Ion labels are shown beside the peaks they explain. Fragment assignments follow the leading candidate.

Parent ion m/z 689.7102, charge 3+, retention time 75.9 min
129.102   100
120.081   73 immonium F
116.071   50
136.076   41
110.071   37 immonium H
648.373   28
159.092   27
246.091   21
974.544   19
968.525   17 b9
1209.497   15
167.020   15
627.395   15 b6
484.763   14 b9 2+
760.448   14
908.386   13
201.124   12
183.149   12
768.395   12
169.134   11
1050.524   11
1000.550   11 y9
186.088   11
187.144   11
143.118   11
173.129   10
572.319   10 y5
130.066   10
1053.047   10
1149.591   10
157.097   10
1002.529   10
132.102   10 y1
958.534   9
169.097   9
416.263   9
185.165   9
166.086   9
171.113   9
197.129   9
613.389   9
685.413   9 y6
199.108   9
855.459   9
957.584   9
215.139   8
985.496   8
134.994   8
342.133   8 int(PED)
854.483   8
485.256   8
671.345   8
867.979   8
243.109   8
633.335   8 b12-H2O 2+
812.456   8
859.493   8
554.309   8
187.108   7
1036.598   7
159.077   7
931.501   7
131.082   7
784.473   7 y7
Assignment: KRATVAPEDVSEVIFGHVL - 0.90
Elemental formula: C93H151N25O28; Calculated monoisotopic mass: 2066.1160 Da; Precursor mass error: -3.5 ppm; Share of listed intensity explained: 23%; Source protein: Acetyl-CoA acetyltransferase, cytosolic (ACAT2, Q9BWD1); Protein positions: 43-61; Protein's organism: Homo sapiens; Measured neutral mass: 2066.109 Da

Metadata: Species in the dataset: Escherichia coli and Homo sapiens. Recorded for this sample: strain: A549; material: cells. The samples were not digested with a protease. Spectra were acquired by HCD fragmentation; the instrument was Orbitrap Exploris 480.